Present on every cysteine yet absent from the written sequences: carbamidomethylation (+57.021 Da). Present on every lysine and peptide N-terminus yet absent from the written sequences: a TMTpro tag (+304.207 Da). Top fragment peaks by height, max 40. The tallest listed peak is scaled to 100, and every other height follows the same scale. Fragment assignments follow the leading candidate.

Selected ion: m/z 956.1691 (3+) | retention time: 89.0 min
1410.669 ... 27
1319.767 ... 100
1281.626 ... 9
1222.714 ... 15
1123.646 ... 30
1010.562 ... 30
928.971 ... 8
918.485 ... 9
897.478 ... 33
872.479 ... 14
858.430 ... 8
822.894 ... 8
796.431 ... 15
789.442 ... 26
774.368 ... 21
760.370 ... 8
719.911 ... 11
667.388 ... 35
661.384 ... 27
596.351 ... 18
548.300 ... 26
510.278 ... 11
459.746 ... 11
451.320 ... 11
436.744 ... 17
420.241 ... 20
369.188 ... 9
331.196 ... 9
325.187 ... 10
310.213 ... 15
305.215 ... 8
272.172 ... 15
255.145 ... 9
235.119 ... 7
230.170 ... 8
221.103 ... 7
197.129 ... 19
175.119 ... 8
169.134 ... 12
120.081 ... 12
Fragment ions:
451.320,y1+ +K
1222.714,y8+
1319.767,y9+ +P
548.300,b2+ +EN
661.384,b3+ +L
774.368,b11++
822.894,b12++ +P
305.215,intact tag
Peptide call: ENLM(ox)ASDHLDTPMLRSGNLK
Confidence: 90%
Alternatives: -
Modifications: oxidation on M4
Molecular formula: C109[13C]14H206N30[15N]4O39S2
Share of listed intensity explained: 31%
Backbone bonds with an ion: 5 of 19
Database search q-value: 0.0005
Neutral mass: 2865.485 Da

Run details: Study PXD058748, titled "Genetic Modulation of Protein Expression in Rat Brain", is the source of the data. Sample: Rattus norvegicus. Recorded for this sample: material: whole brain. The digestion used trypsin. Note that the data were acquired on Orbitrap Fusion with HCD fragmentation.